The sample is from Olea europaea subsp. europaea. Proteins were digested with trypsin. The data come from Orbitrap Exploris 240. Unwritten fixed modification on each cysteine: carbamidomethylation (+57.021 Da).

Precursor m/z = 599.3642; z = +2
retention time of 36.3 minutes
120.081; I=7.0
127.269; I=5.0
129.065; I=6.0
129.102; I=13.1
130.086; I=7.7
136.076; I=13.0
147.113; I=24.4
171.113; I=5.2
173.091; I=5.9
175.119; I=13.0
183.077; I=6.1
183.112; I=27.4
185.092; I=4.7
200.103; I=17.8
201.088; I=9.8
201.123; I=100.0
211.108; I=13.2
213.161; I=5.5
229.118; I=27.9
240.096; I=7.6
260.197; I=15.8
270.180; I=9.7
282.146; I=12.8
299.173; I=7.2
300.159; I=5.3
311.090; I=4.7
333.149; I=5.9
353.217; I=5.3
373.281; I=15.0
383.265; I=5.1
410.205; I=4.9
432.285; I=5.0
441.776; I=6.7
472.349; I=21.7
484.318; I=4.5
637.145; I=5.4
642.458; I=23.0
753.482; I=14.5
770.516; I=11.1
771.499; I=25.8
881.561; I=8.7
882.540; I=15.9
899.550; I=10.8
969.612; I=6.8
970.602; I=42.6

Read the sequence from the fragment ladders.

The precursor sits at m/z 599.3642 with charge 2+, so the neutral mass is 1196.714 Da.

y series, C-terminal end first, starting from the mass of water plus a proton (19.018):
y1 147.113: +128.095 = K
y2 260.197: +113.084 = L/I
y3 373.281: +113.084 = L/I
y4 472.349: +99.068 = V
y6 642.458: +170.109 = possibly A + V, or G + L/I
y7 770.516: +128.058 = Q
y9 969.612: +199.096 = possibly A + Q
Delta (MH+ - last y): 228.11 = possibly D + L/I, or E + V, or M + P

b-ion ladder, read starting at the N-terminus, from a single proton (1.007):
b2 229.118: +228.111 = possibly D + L/I, or E + V, or M + P
b3 300.159: +71.041 = A

Given the precursor mass, the b ion at 300.159 and the y ion at 770.516 break bonds that are 128.05 apart: Q

So far the sequence reads [gap 228.111]AQQ[gap 170.109]VLLK, with masses in place of the unread parts. Any L could be I.

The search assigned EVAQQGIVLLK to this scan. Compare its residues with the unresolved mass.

EV accounts for the 228.111 gap (calc. 228.111).
GI accounts for the 170.109 gap (calc. 170.106).
Calculated mass 1196.713 Da; observed 1196.714 Da.

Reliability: very strong
Annotation:
y_1	147.113
y_2	260.197
y_3	373.281
y_4	472.349
y_6	642.458
y_7	770.516
y_9	969.612
b_2	229.118
b_3	300.159
y_1-18	129.102
y_1-17	130.086
y_7-17	753.482
b_2-18	211.108
b_3-18	282.146
b_4-18	410.205
a_2	201.123
int(VA)	171.113
int(AQ)	200.103
int(IV)	213.161
int(GIV)	270.180
int(VAQ)	299.173
int(GIVL)	383.265